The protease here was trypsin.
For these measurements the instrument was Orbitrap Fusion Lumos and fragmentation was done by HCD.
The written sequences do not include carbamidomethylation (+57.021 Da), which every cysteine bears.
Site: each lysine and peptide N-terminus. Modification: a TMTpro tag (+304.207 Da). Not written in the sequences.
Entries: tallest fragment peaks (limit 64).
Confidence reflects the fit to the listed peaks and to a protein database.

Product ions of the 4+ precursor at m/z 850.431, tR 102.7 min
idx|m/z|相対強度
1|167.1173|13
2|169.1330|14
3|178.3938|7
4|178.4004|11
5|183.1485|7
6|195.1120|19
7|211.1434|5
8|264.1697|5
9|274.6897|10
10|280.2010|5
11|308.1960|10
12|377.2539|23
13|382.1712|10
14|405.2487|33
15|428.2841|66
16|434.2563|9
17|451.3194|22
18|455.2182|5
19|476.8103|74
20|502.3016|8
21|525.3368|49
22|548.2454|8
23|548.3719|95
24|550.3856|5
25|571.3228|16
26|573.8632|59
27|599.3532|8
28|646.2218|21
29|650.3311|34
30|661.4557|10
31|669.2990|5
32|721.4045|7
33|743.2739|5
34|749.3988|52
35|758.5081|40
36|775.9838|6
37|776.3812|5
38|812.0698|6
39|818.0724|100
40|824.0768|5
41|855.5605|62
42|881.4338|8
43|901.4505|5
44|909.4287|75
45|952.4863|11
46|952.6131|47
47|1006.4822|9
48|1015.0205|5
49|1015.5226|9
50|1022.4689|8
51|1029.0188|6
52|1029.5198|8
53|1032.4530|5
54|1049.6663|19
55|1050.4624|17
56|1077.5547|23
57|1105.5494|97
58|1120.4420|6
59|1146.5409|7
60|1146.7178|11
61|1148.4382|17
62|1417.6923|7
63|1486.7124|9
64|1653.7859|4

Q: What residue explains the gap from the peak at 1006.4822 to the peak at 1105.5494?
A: The difference is 99.0672, which corresponds to valine (V), residue mass 99.0684.

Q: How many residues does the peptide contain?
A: Its length is 25 residues.

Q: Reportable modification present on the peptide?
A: Yes, the peptide has phosphorylation on S11 and phosphorylation on S13.

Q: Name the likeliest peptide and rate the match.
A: {"ESEVCPVPTNS(+79.97)PS(+79.97)PPPLPPPPPLPK": "high, 95%"}

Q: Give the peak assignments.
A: internal-PP-CO = 167.1173, internal-PL-CO = 183.1485, internal-PP = 195.1120, internal-PL = 211.1434, y2²⁺ = 274.6897, internal-PPL = 308.1960, internal-PPPL = 405.2487, y5²⁺ = 428.2841, b1 = 434.2563, y1 = 451.3194, y6²⁺ = 476.8103, internal-PPPLP = 502.3016, y7²⁺ = 525.3368, y2 = 548.3719, y8²⁺ = 573.8632, internal-PPPLPP = 599.3532, b3 = 650.3311, y3 = 661.4557, internal-PS(+79.97)PPPL = 669.2990, a4 = 721.4045, b4 = 749.3988, y4 = 758.5081, y12²⁺ = 775.9838, y5 = 855.5605, a5 = 881.4338, b5 = 909.4287, y6 = 952.6131, b6 = 1006.4822, y7 = 1049.6663, a7 = 1077.5547, b7 = 1105.5494, y8 = 1146.7178, b10 = 1417.6923, b11-H3PO4 = 1486.7124